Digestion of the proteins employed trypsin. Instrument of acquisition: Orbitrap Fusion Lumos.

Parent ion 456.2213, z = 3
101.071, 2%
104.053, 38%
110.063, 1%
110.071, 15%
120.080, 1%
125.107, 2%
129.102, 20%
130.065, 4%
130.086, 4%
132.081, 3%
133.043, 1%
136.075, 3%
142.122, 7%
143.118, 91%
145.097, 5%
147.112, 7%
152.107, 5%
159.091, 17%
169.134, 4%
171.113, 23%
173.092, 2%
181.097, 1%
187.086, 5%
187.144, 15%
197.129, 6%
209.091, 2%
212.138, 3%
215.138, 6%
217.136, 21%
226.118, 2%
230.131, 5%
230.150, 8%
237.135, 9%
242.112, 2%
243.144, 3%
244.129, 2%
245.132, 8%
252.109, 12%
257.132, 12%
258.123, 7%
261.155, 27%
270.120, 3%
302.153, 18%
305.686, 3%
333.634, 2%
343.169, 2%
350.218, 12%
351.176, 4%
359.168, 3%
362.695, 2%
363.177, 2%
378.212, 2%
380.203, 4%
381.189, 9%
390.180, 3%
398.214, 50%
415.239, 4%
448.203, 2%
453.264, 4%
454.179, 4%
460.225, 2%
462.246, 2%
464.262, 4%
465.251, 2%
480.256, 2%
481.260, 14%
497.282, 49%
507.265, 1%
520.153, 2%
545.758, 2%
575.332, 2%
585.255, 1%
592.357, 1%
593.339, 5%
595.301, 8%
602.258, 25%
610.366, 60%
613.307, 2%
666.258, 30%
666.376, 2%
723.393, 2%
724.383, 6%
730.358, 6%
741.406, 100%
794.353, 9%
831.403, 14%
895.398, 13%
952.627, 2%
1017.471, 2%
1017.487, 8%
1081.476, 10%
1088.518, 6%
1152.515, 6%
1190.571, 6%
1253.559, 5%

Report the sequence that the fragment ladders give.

The precursor m/z of 456.2213 at charge 3+ translates to a neutral mass of 1365.642 Da.

For the y series, read from the C-terminus and start from water plus a proton (19.018):
y1 147.112: +128.094 = K
y3 454.179: +307.067 = tentatively C(+57.02) + M(+15.99), order unknown
y5 666.258: +212.079 = tentatively D + P, order unknown
y6 794.353: +128.095 = K
y7 895.398: +101.045 = T
y8 1081.476: +186.078 = W
y9 1152.515: +71.039 = A
y10 1253.559: +101.044 = T
Last y ion to whole peptide (MH+): 113.09 = L/I

From these steps alone: LTAWTK<212.079><307.067>K. Read L as L or I.

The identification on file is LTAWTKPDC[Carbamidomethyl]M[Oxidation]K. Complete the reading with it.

212.079 Da is PD, whose residues add up to 212.080.
307.067 Da is C[Carbamidomethyl]M[Oxidation], whose residues add up to 307.066.
Its calculated mass is 1365.642 Da, and the precursor gives 1365.642.

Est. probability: 99%
Matched peaks:
104.053,imm(M)
129.102,y1-H2O
130.086,y1-NH3
133.043,imm(C(cam))
147.112,y1
159.091,imm(W)
187.144,a2
197.129,b2-H2O
215.138,b2
230.150,y2-CH4SO
333.634,y5^2
359.168,int(TAW)
390.180,y3-CH4SO
448.203,y7^2
454.179,y3
520.153,int(PDC[Carbamidomethyl]M[Oxidation])
602.258,b10-NH3^2
666.258,y5
730.358,y6-CH4SO
794.353,y6
831.403,y7-CH4SO
895.398,y7
1081.476,y8
1088.518,y9-CH4SO
1152.515,y9
1253.559,y10
Likely interfering peptide: GLMLVHNK/2 at m/z 456.26, with b2 171.113, y2 261.155, b3 302.153, y3 398.214, b4 415.239, y4 497.282, y5 610.366, y6 741.406